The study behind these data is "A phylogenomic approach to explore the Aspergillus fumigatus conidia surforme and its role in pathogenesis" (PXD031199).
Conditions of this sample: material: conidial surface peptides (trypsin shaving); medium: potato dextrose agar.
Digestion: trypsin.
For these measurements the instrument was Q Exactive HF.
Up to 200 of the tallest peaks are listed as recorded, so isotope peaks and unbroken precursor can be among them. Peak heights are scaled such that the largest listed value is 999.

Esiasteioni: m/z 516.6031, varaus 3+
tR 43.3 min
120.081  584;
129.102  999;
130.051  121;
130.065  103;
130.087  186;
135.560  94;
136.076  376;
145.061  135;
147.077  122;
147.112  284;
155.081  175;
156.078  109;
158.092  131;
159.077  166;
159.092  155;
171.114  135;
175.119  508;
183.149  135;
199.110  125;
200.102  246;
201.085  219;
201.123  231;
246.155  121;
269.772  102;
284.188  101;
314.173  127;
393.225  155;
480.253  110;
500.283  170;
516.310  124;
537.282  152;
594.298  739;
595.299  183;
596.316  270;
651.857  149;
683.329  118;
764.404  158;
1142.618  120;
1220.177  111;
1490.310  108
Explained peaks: y1 at 175.119; y2 at 246.155; y3 at 393.225; y4 at 480.253; y5 at 537.282; y6 at 594.298; y8 at 764.404; y13++ at 651.857; b2 at 145.061; y1-NH3 at 158.092; int. PGRDIG at 596.316; F immonium at 120.081; y6 M+1 at 595.299
Best hit: SGTPGRDIGIGGSFAR - very strong
Modifications: none
Formula: C65H106N22O22
Calculated mass: 1546.7852 Da
Error: +1.5 ppm
Explained intensity: 40%
Cleavages seen: 9 of 15
Neutral mass: 1546.787 Da
Order not shown by the fragments: S1-G2, P4-I8, G9-I10